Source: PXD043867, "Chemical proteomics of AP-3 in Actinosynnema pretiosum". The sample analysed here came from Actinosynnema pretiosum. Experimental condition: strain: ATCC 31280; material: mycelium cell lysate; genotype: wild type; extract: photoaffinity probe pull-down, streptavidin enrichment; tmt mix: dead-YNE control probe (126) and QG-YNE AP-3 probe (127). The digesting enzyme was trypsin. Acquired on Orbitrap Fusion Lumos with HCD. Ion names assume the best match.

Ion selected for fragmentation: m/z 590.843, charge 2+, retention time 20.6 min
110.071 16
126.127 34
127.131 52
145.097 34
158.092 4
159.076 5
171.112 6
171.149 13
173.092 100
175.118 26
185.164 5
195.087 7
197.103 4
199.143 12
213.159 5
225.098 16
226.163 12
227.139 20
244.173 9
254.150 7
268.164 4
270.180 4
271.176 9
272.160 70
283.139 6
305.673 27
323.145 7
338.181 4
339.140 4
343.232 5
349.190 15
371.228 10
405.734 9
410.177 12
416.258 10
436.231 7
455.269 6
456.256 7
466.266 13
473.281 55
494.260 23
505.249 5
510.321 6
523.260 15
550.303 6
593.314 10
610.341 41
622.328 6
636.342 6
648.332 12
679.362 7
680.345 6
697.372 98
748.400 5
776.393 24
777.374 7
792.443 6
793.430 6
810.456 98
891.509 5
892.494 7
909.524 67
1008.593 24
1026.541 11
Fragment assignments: y1+ +R at 175.12 | y4+ +GAL at 416.26 | y5+ +G at 473.28 | y6+ +H at 610.34 | y6++ at 305.67 | y7+ +S at 697.37 | y7++ at 349.19 | y8+ +L at 810.46 | y8++ at 405.73 | y9+ +V at 909.52 | y9++ at 455.27 | y10+ +V at 1008.59 | b2+ +TA at 173.09 | b3+ +V at 272.16 | b4+ +V at 371.23 | y1-NH3+ at 158.09 | y2-NH3+ at 271.18 | y5-NH3+ at 456.26 | y6-NH3+ at 593.31 | y7-H2O+ at 679.36 | y7-NH3+ at 680.35 | y8-H2O+ at 792.44 | y8-NH3+ at 793.43 | y9-H2O+ at 891.51 | y9-NH3+ at 892.49 | b3-H2O+ at 254.15 | a2+ at 145.10 | a4+ at 343.23 | AV internal at 171.11 | VV-CO internal at 171.15 | VL-CO internal at 185.16 | HG internal at 195.09 | SH-CO internal at 197.10 | VV internal at 199.14 | VL internal at 213.16 | SH internal at 225.10 | AVV internal at 270.18 | HGGA internal at 323.15 | LSH internal at 338.18 | SHGG internal at 339.14 | imm(H) at 110.07
Plausible peptides:
* TAVVLSHGGALR: high, 99%
Modifications: none | Molecular formula: C51H89N17O15 | Cleavages seen: 8 of 11 | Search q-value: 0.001 | Source protein: Exo-alpha-(1->6)-L-arabinopyranosidase (KCV87_31045, A0AA45L5H1) | Protein positions: 439-450 | Species: Actinosynnema pretiosum | Precursor neutral mass: 1179.671 Da | Residues the ladder does not order: T1-A2, G9-L11